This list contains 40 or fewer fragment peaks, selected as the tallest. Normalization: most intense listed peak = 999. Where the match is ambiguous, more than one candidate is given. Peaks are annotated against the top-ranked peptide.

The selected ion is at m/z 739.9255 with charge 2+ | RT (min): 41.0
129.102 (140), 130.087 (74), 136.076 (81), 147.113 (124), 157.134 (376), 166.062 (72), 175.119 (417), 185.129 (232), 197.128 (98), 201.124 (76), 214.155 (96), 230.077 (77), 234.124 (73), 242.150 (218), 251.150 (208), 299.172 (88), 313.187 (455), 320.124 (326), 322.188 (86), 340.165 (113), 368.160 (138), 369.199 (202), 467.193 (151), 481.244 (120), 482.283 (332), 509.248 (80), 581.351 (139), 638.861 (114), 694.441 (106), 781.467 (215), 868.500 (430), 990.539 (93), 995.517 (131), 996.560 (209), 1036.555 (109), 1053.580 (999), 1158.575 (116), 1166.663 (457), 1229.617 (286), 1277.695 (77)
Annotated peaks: y1 at 175.119 | y3 at 369.199 | y4 at 482.283 | y5 at 581.351 | y6 at 694.441 | y7 at 781.467 | y8 at 868.500 | y9 at 996.560 | y10 at 1053.580 | y11 at 1166.663 | b2 at 185.129 | b3 at 313.187 | y10-NH3 at 1036.555 | y12-NH3 at 1277.695 | y12-H2O^2 at 638.861 | a2 at 157.134 | SL internal at 201.124 | LQ-CO internal at 214.155 | LQ internal at 242.150 | QLG internal at 299.172
Best hit: ALQLGQSSLVLGHR (99%)
PTMs: none; Formula: C64H111N21O19; Monoisotopic mass: 1477.8365 Da; Bonds covered: 11 of 13; Taxon: Homo sapiens; Measured neutral mass: 1477.836 Da

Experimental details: Taxonomy: Homo sapiens. Sample details: clinical group: histologically normal; time: adult; material: monocytes; extract: basic reversed-phase peptide fractionation; method: basic reversed-phase fractionation, LTQ Orbitrap Elite; fraction: 04. Fragmentation mode: HCD.